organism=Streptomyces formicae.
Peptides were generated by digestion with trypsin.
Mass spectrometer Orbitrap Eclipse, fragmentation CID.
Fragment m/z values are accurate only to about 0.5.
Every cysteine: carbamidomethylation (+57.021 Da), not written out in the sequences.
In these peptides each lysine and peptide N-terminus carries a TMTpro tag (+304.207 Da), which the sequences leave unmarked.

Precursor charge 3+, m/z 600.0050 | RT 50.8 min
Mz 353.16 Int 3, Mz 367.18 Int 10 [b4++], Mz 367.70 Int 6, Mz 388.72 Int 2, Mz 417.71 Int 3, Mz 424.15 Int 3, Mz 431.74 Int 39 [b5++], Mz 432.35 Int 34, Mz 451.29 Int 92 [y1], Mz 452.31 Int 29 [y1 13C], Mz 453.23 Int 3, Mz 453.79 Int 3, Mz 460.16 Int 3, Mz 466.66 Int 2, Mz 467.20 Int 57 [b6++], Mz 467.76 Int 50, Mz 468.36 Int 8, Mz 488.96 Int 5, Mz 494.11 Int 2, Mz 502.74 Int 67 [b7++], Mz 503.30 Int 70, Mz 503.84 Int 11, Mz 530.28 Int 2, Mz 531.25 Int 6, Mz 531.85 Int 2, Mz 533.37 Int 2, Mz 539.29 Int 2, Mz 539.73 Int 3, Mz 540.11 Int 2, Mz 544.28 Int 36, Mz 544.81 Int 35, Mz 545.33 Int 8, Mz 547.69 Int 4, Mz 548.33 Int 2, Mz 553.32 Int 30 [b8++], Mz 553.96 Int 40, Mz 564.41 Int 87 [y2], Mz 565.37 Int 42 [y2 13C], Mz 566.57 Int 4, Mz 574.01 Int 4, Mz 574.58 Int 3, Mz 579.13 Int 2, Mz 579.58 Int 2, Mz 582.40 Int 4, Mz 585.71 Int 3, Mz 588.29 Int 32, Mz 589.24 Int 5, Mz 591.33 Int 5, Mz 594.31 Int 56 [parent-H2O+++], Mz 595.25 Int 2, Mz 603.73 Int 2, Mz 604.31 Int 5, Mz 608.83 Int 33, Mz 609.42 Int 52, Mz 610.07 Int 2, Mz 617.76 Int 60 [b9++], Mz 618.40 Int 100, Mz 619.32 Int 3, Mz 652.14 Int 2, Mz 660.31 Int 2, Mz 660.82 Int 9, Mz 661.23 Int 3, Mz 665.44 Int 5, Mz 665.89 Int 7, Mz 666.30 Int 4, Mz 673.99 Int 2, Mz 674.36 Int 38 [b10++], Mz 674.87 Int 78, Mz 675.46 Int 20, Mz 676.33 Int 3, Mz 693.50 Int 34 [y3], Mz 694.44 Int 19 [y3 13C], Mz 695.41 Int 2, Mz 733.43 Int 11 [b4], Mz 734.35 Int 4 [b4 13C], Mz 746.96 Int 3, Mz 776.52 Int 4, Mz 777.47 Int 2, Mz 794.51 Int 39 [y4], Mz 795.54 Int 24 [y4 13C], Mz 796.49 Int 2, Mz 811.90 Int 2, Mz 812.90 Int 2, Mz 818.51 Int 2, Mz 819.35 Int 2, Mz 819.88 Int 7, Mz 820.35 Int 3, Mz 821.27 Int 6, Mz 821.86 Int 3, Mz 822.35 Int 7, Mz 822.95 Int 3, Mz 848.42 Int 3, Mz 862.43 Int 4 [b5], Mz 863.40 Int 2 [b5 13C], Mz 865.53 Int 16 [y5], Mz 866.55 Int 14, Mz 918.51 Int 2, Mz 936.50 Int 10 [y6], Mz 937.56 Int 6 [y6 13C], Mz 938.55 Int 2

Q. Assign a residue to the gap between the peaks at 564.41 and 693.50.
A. The gap is 129.09, which matches glutamate (E), residue mass 129.04.

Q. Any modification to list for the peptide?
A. No reportable modification.

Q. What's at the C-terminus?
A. That is lysine (K).

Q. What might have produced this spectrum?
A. AYGHEAATEIK (0.99)

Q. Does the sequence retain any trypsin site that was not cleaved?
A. Zero missed sites.

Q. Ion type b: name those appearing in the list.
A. b4, b5, b6, b7, b8, b9 and b10.

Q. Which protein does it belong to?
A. Putative Adenosine kinase (KY5_2143c, A0A291Q602), residues 310 to 320.

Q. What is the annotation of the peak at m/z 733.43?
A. The peak at m/z 733.43 is assigned to b4, which represents the first 4 residues (AYGH), charge 1+.